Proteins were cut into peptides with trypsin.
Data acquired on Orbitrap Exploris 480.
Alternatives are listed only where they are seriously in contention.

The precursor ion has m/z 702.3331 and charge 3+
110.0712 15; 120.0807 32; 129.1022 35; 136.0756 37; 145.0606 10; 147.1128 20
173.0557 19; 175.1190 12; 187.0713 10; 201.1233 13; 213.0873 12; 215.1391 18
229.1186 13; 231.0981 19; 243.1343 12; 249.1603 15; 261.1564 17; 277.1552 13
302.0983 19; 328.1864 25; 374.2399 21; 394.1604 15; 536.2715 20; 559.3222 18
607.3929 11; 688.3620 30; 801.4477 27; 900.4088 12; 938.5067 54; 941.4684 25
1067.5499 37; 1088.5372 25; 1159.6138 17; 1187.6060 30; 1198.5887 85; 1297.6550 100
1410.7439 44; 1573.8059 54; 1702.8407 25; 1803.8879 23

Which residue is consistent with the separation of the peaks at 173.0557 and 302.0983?
A residue mass of 129.0426, that of glutamate (E), matches the observed gap of 129.0426.

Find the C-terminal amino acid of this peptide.
Lysine [K].

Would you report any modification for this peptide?
None to report.

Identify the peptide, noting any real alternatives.
DGETEYIVMEHIEGQNLK (confidence 99%)

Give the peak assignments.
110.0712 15 H immonium; 120.0807 32 unknown; 129.1022 35 y1-H2O; 136.0756 37 Y immonium; 145.0606 10 a2; 147.1128 20 y1
173.0557 19 b2; 175.1190 12 unknown; 187.0713 10 int(GE); 201.1233 13 unknown; 213.0873 12 int(ET-H2O); 215.1391 18 int(IE-CO)
229.1186 13 unknown; 231.0981 19 int(ET); 243.1343 12 int(IE); 249.1603 15 int(YI-CO); 261.1564 17 unknown; 277.1552 13 int(YI)
302.0983 19 b3; 328.1864 25 unknown; 374.2399 21 y3; 394.1604 15 int(TEY); 536.2715 20 unknown; 559.3222 18 y5
607.3929 11 unknown; 688.3620 30 y6; 801.4477 27 y7; 900.4088 12 unknown; 938.5067 54 y8; 941.4684 25 unknown
1067.5499 37 y9; 1088.5372 25 unknown; 1159.6138 17 unknown; 1187.6060 30 unknown; 1198.5887 85 y10; 1297.6550 100 y11
1410.7439 44 y12; 1573.8059 54 y13; 1702.8407 25 y14; 1803.8879 23 y15

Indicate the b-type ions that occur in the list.
b2 and b3.